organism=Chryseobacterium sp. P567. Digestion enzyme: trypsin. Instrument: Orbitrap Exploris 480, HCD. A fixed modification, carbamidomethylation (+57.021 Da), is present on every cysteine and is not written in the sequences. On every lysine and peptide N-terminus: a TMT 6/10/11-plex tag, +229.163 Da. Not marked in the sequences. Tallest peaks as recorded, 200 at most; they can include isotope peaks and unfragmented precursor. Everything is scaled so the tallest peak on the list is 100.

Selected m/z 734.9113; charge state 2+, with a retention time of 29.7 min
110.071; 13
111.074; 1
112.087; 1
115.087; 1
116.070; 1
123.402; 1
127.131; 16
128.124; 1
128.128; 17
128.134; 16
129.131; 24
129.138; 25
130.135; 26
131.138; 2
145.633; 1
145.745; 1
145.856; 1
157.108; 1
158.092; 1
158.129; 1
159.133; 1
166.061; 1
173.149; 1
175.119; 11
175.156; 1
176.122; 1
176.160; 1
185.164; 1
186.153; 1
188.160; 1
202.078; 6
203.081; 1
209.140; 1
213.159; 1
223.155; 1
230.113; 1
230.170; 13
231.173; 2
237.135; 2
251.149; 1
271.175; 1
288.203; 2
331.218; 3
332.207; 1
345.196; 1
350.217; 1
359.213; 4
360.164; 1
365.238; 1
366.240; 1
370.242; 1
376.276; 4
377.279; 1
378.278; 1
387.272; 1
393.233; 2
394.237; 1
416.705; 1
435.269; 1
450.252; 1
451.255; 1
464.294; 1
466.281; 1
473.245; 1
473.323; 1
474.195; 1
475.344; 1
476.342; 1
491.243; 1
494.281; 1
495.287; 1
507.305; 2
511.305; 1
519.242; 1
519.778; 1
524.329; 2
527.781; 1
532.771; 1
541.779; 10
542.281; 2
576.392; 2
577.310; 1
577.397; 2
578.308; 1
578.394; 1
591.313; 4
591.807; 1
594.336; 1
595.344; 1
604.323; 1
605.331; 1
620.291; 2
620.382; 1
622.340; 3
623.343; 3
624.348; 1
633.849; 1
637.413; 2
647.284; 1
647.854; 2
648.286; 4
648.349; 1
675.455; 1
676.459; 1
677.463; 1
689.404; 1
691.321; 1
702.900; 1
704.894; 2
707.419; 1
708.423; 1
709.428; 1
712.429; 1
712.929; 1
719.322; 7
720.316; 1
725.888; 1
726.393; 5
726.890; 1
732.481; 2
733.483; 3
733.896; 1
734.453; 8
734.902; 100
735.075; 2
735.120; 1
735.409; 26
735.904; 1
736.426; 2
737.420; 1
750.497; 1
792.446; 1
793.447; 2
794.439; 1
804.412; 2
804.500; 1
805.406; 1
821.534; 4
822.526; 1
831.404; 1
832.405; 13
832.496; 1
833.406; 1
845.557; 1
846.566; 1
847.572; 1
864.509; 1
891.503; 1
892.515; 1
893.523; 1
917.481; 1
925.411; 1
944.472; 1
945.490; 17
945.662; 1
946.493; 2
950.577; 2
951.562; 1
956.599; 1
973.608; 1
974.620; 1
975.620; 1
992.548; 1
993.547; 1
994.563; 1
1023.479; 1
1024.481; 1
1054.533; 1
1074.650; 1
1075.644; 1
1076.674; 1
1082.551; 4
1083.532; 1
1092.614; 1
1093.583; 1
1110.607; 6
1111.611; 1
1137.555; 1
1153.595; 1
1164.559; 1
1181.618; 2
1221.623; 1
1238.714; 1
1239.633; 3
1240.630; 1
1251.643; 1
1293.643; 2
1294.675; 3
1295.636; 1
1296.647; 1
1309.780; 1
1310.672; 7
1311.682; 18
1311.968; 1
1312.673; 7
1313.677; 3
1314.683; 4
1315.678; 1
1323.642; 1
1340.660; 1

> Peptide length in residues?
It contains 10 residues.

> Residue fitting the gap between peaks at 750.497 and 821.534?
The gap is 71.037, which matches alanine (A), residue mass 71.037.

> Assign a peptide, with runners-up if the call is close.
ECEAIIHVLR 99%

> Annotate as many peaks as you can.
175.12 y(1)
288.20 y(2)
387.27 y(3)
524.33 y(4)
637.41 y(5)
750.50 y(6)
821.53 y(7)
950.58 y(8)
1110.61 y(9)
359.21 b(1)
519.24 b(2)
648.29 b(3)
719.32 b(4)
832.41 b(5)
945.49 b(6)
1082.55 b(7)
541.78 b(7)²⁺
1181.62 b(8)
591.31 b(8)²⁺
647.85 b(9)²⁺
157.11 y(1)-H2O
158.09 y(1)-NH3
271.18 y(2)-NH3
370.24 y(3)-NH3
507.31 y(4)-NH3
620.38 y(5)-NH3
1093.58 y(9)-NH3
532.77 b(7)-H2O²⁺
331.22 a(1)
491.24 a(2)
620.29 a(3)
804.41 a(5)
726.39 precursor-NH3²⁺
185.16 int VL-CO
209.14 int HV-CO
213.16 int VL
223.16 int IH-CO
237.14 int HV
251.15 int IH
350.22 int IHV
435.27 int AIIH
110.07 imm H
112.09 imm R-NH3
230.17 intact tag
127.13 reporter
128.12 reporter
128.13 reporter
128.13 reporter
129.13 reporter
129.14 reporter
130.14 reporter
131.14 reporter
111.07 imm H+i
176.12 y(1)+i
231.17 intact tag+i
542.28 b(7)²⁺+i
726.89 precursor-NH3²⁺+i
833.41 b(5)+i
946.49 b(6)+i
1111.61 y(9)+i

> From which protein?
Ribosome-binding ATPase YchF (ychF, A0A0N1KUG5, Chryseobacterium indologenes), residues 94 to 103 (not unique: other genes encoding it, 1).

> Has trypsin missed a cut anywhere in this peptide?
Zero.

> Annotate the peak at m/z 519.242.
For m/z 519.242, the assignment is b(2): the first 2 residues (EC), charge 1+.